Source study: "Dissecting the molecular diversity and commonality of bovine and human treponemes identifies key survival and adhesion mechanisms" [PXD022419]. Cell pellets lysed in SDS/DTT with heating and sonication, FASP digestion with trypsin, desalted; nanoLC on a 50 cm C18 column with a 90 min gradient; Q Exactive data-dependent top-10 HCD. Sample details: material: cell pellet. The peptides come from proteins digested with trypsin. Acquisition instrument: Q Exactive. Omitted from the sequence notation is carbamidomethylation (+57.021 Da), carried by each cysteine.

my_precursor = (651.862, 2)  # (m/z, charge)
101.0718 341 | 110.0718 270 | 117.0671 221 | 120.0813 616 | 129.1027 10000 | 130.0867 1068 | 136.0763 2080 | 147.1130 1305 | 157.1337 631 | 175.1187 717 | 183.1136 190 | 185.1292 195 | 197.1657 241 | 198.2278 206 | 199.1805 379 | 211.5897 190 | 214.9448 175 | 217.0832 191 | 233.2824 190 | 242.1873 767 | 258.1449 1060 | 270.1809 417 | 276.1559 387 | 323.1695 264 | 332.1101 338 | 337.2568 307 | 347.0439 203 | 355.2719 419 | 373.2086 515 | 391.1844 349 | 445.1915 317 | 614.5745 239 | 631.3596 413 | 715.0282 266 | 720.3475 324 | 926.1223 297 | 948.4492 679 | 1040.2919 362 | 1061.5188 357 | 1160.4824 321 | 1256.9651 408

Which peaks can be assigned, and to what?
y1-H2O = 129.1027, y1-NH3 = 130.0867, y1 = 147.1130, b2 = 242.1873, y2-H2O = 258.1449, y2 = 276.1559, int DSE = 332.1101, b3-H2O = 337.2568, b3 = 355.2719, y3 = 391.1844, int IDSE = 445.1915, y6 = 720.3475, y8 = 948.4492

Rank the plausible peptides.
1) LKIIDSEIDEK - near certain

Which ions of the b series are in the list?
b2 and b3.

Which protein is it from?
Phospho-sugar mutase (pgcA, A0A0B7H150, Treponema phagedenis), residues 204 to 214.

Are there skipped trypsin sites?
The sequence shows 1: after K2.